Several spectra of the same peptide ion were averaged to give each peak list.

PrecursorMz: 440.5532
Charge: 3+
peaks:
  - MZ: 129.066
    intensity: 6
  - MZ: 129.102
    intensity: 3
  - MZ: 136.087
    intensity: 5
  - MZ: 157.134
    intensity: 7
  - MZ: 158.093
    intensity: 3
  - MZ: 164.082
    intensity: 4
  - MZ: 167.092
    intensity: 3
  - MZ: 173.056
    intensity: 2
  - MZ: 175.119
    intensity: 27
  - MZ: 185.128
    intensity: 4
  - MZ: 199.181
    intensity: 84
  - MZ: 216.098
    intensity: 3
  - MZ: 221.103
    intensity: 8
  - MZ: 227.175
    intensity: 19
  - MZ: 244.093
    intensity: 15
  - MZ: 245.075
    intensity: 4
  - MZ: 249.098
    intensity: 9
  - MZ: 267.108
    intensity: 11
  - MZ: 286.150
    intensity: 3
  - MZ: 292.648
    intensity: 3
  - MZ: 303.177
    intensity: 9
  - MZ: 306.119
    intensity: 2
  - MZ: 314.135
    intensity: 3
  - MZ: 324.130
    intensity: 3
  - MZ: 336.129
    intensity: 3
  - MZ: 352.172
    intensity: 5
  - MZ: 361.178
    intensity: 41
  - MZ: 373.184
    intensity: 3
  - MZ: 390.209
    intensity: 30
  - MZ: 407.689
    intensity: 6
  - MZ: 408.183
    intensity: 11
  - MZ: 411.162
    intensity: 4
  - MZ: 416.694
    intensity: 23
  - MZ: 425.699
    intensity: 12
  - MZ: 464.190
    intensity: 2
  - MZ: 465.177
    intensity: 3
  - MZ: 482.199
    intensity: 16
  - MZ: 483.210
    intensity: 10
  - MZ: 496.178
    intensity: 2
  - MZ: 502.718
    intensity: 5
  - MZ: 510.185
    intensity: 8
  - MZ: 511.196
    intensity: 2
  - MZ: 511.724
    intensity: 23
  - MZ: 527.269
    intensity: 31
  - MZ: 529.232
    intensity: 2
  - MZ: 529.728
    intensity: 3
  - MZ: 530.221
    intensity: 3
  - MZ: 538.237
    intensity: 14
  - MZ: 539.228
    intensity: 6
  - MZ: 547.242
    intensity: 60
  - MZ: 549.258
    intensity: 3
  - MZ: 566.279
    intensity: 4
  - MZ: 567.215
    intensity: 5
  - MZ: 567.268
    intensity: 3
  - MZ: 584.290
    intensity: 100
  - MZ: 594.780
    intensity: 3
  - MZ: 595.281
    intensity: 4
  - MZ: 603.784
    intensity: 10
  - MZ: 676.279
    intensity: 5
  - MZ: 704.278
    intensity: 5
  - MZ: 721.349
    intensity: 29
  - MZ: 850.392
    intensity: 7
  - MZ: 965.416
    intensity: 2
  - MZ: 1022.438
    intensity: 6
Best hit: LLAGDEHGHSQR
Posterior probability: 0.99
Other possibilities: none
Modifications: none | Calculated monoisotopic mass: 1318.6378 Da | Explained intensity: 85% | Residues the ladder does not order: none
Interpreted peaks: 175.119: y1 | 303.177: y2 | 390.209: y3 | 527.269: y4 | 584.290: y5 | 292.648: y5^2 | 721.349: y6 | 361.178: y6^2 | 850.392: y7 | 425.699: y7^2 | 965.416: y8 | 483.210: y8^2 | 1022.438: y9 | 511.724: y9^2 | 547.242: y10^2 | 603.784: y11^2 | 227.175: b2 | 158.093: y1-NH3 | 286.150: y2-NH3 | 373.184: y3-NH3 | 566.279: y5-H2O | 567.268: y5-NH3 | 352.172: y6-H2O^2 | 416.694: y7-H2O^2 | 502.718: y9-H2O^2 | 538.237: y10-H2O^2 | 594.780: y11-H2O^2 | 199.181: a2 | 129.066: int. AG | 157.134: int. LA-CO | 173.056: int. GD | 185.128: int. LA | 216.098: int. SQ | 244.093: int. AGD | 245.075: int. DE | 249.098: int. EH-H2O | 267.108: int. EH | 306.119: int. EHG-H2O | 324.130: int. EHG | 595.281: y11-H2O^2+i

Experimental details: Sample organism: Escherichia coli. The method of fragmentation was HCD.